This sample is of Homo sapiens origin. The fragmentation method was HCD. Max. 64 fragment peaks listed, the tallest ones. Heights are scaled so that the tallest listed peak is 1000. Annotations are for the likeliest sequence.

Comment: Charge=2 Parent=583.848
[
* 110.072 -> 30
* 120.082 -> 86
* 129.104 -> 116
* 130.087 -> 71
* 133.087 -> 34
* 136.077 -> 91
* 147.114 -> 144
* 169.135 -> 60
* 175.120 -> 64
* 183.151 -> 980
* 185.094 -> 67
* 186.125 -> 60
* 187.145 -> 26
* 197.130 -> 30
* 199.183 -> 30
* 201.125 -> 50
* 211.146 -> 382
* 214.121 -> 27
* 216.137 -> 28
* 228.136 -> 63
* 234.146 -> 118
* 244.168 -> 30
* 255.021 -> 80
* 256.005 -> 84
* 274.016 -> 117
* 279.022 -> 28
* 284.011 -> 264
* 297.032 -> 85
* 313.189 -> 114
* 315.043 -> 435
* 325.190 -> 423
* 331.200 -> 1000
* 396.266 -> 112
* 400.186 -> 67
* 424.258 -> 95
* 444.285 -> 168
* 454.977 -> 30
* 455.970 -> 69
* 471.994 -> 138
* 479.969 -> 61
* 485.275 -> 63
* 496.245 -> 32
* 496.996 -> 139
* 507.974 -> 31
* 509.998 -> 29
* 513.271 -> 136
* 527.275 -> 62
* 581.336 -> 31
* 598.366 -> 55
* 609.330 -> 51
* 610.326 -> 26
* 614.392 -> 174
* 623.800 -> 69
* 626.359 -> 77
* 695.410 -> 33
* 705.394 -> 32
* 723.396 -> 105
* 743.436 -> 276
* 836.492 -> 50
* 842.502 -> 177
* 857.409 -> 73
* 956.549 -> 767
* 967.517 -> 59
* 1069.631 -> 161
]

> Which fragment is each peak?
147.11 [y(1)]; 234.15 [y(2)]; 331.20 [y(3)]; 444.29 [y(4)]; 614.39 [y(6)]; 743.44 [y(7)]; 842.50 [y(8)]; 956.55 [y(9)]; 1069.63 [y(10)]; 211.15 [b(2)]; 325.19 [b(3)]; 424.26 [b(4)]; 610.33 [b(6)]; 836.49 [b(8)]; 129.10 [y(1)-18]; 130.09 [y(1)-17]; 216.14 [y(2)-18]; 313.19 [y(3)-18]; 705.39 [b(7)-18]; 183.15 [a(2)]; 396.27 [a(4)]; 185.09 [int PS]; 186.13 [int NV-28]; 214.12 [int NV]; 228.14 [int IN]; 400.19 [int NVEG]

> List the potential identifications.
PINVEGLLPSK (confidence 0.99)

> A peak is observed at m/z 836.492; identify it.
Peak at m/z 836.492, assigned b(8): the first 8 residues (PINVEGLL), charge 1+.